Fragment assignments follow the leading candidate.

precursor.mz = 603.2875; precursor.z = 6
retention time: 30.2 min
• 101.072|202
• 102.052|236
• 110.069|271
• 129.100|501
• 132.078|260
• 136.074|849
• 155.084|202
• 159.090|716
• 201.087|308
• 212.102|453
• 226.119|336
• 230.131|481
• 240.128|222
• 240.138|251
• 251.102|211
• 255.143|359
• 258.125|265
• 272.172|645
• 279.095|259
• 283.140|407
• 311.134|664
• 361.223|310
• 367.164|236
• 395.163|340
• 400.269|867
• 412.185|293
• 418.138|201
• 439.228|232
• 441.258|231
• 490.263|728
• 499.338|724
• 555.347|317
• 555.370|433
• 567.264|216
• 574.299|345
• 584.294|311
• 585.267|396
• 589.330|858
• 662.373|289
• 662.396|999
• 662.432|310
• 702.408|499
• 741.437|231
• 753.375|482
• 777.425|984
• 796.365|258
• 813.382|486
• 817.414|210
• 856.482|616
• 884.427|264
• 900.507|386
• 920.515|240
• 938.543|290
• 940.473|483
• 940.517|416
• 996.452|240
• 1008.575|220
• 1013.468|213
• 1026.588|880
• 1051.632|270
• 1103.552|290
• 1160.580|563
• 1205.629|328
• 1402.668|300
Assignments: [(101.072, "imm Q"), (110.069, "imm H"), (136.074, "imm Y"), (159.090, "imm W"), (201.087, "b2"), (255.143, "y2-NH3"), (272.172, "y2"), (283.140, "PNA internal"), (311.134, "b3-H2O"), (400.269, "y3"), (412.185, "PNAE internal"), (418.138, "C(cam)QE internal"), (439.228, "b4-H2O"), (499.338, "y4"), (662.396, "y5"), (777.425, "y6"), (813.382, "b7-H2O"), (884.427, "b8-H2O"), (940.473, "y7"), (1013.468, "b9-H2O"), (1103.552, "y8"), (1160.580, "y9"), (1402.668, "y11")]
Top candidate: EAQKYPNAELAWC(cam)QEEHKNQGYYDYVKPR, 0.90
PTMs: carbamidomethylation on C13
Theoretical neutral mass: 3613.6685 Da
Precursor mass error: +3.6 ppm
Protein: 2-oxoglutarate dehydrogenase complex component E1 (Ogdh, Q60597)
Protein positions: 944-972
Species: Mus musculus
Residues whose order the peaks leave open: E1-A2, Q3-K18, N19-Q20, P28-R29

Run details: Sample organism: Mus musculus. The study asks whether trimethylamine N-oxide (TMAO), elevated when brown adipose tissue fails in heart failure, impairs cardiac mitochondria. Cardiac mitochondrial fractions from wild-type mice infused with TMAO or PBS were separated by SDS-PAGE; each lane was cut into 7 gel sections and each section digested and injected in duplicate. Experimental condition: run type: fraction series; material: cardiac mitochondria; extract: SDS-PAGE in-gel tryptic digest. Proteins were subjected to digestion with trypsin. Spectra were acquired on TripleTOF 5600.